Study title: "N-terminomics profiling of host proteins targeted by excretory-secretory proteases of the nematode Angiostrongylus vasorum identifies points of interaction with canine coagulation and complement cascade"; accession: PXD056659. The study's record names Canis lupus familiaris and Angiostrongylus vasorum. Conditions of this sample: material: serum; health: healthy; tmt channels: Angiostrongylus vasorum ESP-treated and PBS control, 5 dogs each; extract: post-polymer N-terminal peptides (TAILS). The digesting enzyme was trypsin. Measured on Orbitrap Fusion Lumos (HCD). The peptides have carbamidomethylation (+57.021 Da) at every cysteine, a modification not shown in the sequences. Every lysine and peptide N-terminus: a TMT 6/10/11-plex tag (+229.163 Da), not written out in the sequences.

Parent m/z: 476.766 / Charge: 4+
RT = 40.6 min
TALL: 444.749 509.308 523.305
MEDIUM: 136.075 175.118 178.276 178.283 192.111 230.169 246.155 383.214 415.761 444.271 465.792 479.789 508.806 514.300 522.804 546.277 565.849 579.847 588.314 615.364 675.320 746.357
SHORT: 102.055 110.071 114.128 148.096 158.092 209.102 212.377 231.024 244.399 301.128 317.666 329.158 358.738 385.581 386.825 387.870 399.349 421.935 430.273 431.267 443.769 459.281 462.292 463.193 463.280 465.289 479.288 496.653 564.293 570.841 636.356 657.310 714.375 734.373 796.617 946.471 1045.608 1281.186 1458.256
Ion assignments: {"Imm-E": 102.055, "Imm-H": 110.071, "Imm-Y": 136.075, "y1-NH3+": 158.092, "y1+": 175.118, "y3++": 192.111, "internal HA": 209.102, "whole tag": 230.169, "y2+": 246.155, "internal YH": 301.128, "y5-H2O++": 329.158, "b2++": 358.738, "y3+": 383.214, "b4++": 415.761, "b5++": 444.271, "b6++": 479.789, "b7-H2O++": 514.300, "b7++": 523.305, "y4+": 546.277, "b8-H2O++": 570.841, "b8++": 579.847, "b9++": 615.364, "y5-H2O+": 657.310, "y5+": 675.320, "y6+": 746.357, "y8+": 946.471, "b7+": 1045.608}
Likeliest peptide: KEGGGASLAEYHAR - 99%
Formula: C77[13C]8H136N22[15N]2O25
Intensity explained: 57%
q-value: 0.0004
Protein match: Apolipoprotein A-I (APOA1, P02648)
Position in protein: 205-218
Termini: one end was not made by the enzyme
Residues the ladder does not order: K1-E2